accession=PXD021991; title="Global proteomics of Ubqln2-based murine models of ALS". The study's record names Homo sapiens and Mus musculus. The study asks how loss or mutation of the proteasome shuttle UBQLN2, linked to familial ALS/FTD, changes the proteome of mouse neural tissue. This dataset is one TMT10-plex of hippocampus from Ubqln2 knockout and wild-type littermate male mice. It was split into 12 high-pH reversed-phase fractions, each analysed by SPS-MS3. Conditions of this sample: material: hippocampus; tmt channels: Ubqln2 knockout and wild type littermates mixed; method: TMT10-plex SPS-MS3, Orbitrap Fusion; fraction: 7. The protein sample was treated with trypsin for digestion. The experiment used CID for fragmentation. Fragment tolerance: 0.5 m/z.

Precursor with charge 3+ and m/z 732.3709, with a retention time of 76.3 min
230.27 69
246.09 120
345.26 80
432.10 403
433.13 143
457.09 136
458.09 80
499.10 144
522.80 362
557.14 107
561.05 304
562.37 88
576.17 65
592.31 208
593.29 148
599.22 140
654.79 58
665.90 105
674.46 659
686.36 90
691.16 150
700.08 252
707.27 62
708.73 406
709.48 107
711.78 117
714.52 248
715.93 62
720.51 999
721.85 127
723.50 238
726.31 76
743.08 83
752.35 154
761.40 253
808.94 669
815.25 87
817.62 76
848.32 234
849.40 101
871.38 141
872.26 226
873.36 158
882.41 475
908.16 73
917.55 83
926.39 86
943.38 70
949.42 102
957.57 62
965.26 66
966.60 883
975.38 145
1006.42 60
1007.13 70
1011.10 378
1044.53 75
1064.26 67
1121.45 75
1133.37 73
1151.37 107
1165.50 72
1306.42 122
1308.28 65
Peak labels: {"y2 +AR": 246.09, "y3 +V": 345.26, "y4 +S": 432.10, "y5 +E": 561.05, "y8 +SSL": 848.32, "y9 +T": 949.42, "y10 +D": 1064.26, "y11 +S": 1151.37, "y11^2": 576.17, "y13^2 +QT": 691.16, "b4": 599.22, "b5 +S": 686.36, "b6 +E": 815.25, "b7 +Q": 943.38, "b8 +T": 1044.53, "b8^2": 522.80, "b15^2": 882.41, "b17^2 +SV": 975.38, "b18^2 +A": 1011.10, "y11-H2O": 1133.37, "b9-H2O^2": 557.14, "b12-H2O^2": 708.73, "b13-H2O^2": 752.35, "b14-H2O^2": 808.94, "b17-H2O^2": 966.60, "b11^2 or y6": 674.46, "y7 or b13^2": 761.40, "b7-NH3 or b16^2": 926.39, "precursor-H2O^3": 726.31, "y4 M+1": 433.13, "y8 M+1": 849.40}
What it could be: {"[+229.1629]-AQGLSEQTSDTSSLESVAR": "99%"}
PTMs: a TMT 6/10/11-plex tag on the N-terminus
Molecular formula: C86[13C]4H152N25[15N]O37
Monoisotopic mass: 2194.0916 Da
Error: -0.3 ppm
Organism: Mus musculus
Measured neutral mass: 2194.091 Da